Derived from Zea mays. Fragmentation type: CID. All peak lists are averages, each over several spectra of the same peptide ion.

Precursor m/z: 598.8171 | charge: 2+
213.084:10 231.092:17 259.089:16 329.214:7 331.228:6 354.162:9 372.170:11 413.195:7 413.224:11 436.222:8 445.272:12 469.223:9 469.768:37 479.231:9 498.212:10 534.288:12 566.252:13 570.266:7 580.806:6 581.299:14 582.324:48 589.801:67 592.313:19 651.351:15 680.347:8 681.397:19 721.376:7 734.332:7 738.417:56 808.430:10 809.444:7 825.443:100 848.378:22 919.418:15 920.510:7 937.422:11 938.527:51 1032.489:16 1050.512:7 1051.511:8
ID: EELSGVHNALK
Probability: 99%
Modifications: none
Monoisotopic mass: 1195.6197 Da
Stretches of unproven order: none
Annotation: y8 825.443; precursor-18^2 589.801; y7 738.417; y9 938.527; y5 582.324; y9^2 469.768; b8-18 848.378; y6 681.397; a2 231.092; b10-18 1032.489; b2 259.089; b9-18 919.418; y4 445.272; y10^2 534.288; b9 937.422; y8^2 413.224; b3 372.170; y8-17 808.430; b5-18 498.212; b3-18 354.162; b9^2 469.223; HNAL internal 436.222; b10 M+1 1051.511; y7-17 721.376; y8-17 M+1 809.444; b7-18 734.332; y9-18 920.510; b10 1050.512; y3 331.228